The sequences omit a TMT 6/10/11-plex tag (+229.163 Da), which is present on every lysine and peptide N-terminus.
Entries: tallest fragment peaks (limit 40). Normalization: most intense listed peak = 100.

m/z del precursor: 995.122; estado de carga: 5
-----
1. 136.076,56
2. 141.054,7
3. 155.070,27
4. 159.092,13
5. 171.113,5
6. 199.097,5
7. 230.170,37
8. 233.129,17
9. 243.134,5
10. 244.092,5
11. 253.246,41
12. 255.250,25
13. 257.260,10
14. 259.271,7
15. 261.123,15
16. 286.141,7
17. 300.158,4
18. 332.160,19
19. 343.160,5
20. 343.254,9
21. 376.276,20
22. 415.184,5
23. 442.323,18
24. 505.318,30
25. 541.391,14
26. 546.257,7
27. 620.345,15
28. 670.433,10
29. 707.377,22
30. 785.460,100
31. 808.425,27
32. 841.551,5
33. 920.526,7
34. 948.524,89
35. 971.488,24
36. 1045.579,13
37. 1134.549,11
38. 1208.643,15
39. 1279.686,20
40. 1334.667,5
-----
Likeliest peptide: LVVEDYPYAVDGLEIWAIIKTWVQDYVSLYYTSDEK
Posterior probability: 90%
Other candidates: none in contention
Mods: only the fixed ones; Calculated mass: 4970.6130 Da; Share of listed intensity explained: 83%; Precursor neutral mass: 4970.574 Da; Order not fixed by the main ion series: V10-V27, S28-L29
Fragment matches: 136.076 [immonium Y], 159.092 [immonium W], 171.113 [internal-AV], 230.170 [cleaved tag], 233.129 [internal-YP-CO], 243.134 [internal-LE], 244.092 [internal-QD], 261.123 [internal-YP], 286.141 [internal-AVD], 300.158 [internal-GLE], 332.160 [internal-PYA], 343.160 [internal-VQD], 343.254 [b1], 376.276 [y1], 415.184 [internal-DGLE], 442.323 [b2], 505.318 [y2], 541.391 [b3], 546.257 [internal-PYAVD], 620.345 [y3], 670.433 [b4], 707.377 [y4], 785.460 [b5], 808.425 [y5], 920.526 [a6], 948.524 [b6], 971.488 [y6], 1045.579 [b7], 1134.549 [y7], 1208.643 [b8], 1279.686 [b9], 1334.667 [y9]

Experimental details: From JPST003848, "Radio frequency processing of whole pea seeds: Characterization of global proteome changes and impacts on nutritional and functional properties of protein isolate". The analysed material came from Lathyrus oleraceus subsp. oleraceus. Sample conditions: material: seed protein isolate. The enzyme used for digestion was trypsin. Instrument | Q Exactive.